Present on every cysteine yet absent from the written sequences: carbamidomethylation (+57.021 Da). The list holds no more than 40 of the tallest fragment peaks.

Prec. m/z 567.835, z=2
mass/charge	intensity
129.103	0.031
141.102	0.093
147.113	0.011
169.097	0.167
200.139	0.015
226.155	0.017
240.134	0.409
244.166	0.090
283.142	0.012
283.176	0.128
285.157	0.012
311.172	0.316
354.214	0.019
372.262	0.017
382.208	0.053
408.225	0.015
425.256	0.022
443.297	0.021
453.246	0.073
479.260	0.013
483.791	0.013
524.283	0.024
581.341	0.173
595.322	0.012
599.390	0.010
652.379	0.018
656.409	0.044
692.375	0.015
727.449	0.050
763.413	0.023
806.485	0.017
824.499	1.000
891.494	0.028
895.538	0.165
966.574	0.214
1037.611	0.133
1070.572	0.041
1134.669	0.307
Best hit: PAAAPAGGVAKPK, 0.99
Mods: none; Formula: C51H87N15O14; Calculated mass: 1133.6557 Da; Bonds covered: 11 of 12; From protein: Large ribosomal subunit protein eL6 (LOC113503104, A0A7E5WJ27)
Peak identities: y1-H2O = 129.103, a2 = 141.102, y1 = 147.113, b2 = 169.097, internal AK = 200.139, y2-H2O = 226.155, b3 = 240.134, y2 = 244.166, internal PAGG = 283.142, a4 = 283.176, internal AGGV = 285.157, b4 = 311.172, y3 = 372.262, internal PAGGV = 382.208, b5 = 408.225, y4 = 443.297, internal PAGGVA = 453.246, b6 = 479.260, y11^2+ = 483.791, y6 = 599.390, y7 = 656.409, b9 = 692.375, y8 = 727.449, b10 = 763.413, y9 = 824.499, y10 = 895.538, y11 = 966.574, y12 = 1037.611, p = 1134.669

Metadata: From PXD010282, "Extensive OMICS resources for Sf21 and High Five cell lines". Organisms in this study: Spodoptera frugiperda and Trichoplusia ni. Sample details: strain: High Five; material: cells; extract: tryptic peptides, high pH reversed-phase prefractionated; method: MaxQuant Andromeda peak list, HCD FTMS. The enzyme used for digestion was trypsin. Peaks come from MaxQuant's processed lists, in which most multiply charged fragments are given as 1+.